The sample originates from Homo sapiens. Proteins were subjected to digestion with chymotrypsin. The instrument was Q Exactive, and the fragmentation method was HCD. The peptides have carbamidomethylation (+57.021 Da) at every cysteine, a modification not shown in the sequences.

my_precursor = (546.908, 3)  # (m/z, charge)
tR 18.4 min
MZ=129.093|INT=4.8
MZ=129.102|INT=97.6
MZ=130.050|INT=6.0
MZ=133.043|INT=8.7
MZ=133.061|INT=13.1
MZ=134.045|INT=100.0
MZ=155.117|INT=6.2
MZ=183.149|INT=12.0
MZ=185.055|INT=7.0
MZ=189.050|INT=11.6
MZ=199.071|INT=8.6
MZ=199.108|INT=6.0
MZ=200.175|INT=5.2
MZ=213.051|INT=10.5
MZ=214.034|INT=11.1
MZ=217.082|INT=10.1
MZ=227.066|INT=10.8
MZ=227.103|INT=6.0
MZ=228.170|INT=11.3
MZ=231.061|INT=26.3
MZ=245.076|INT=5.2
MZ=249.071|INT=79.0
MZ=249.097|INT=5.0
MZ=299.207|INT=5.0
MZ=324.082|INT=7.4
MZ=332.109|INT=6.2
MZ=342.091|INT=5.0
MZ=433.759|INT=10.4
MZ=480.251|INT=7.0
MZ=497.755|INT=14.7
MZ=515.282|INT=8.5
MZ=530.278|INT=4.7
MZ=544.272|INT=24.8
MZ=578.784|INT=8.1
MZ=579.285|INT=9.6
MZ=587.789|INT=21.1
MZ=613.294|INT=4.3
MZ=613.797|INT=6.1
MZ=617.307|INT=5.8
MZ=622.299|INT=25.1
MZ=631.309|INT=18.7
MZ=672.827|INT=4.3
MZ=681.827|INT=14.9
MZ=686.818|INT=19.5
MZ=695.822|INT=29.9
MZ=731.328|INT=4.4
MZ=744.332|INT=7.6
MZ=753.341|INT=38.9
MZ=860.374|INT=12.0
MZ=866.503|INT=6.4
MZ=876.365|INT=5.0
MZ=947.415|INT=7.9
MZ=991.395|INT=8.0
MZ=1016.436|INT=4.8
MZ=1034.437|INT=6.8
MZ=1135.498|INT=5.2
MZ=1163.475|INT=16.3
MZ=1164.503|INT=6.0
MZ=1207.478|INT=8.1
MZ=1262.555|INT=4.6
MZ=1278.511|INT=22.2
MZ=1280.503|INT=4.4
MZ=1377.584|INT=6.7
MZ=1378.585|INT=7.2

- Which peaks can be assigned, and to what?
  [(134.045, "y1 +D"), (249.071, "y2 +D"), (228.170, "b2 +KV"), (299.207, "b3 +A"), (515.282, "b5 +TD"), (544.272, "b10^2+"), (587.789, "b11^2+ +S"), (631.309, "b12^2+ +S"), (695.822, "b13^2+ +E"), (753.341, "b14^2+ +D"), (231.061, "y2-18"), (578.784, "b11-18^2+"), (622.299, "b12-18^2+"), (686.818, "b13-18^2+"), (744.332, "b14-18^2+"), (200.175, "a2"), (199.071, "int(TD-18)"), (217.082, "int(TD)"), (227.066, "int(DE-18)"), (245.076, "int(DE)"), (332.109, "int(SED)"), (579.285, "b11-18^2+ isotope")]

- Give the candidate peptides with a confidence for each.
  KVATDERSAESSEDD
Est. probability: 99%

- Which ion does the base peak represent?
  mz=134.045; ion=y1; description=the last residue (D), charge 1+

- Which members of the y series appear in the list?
  y1 and y2.

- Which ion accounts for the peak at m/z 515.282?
  Assignment for m/z 515.282: b5, i.e. the first 5 residues (KVATD), charge 1+.

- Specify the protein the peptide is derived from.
  Uncharacterized protein NKAPD1 (NKAPD1, Q6ZUT1), residues 278 to 292.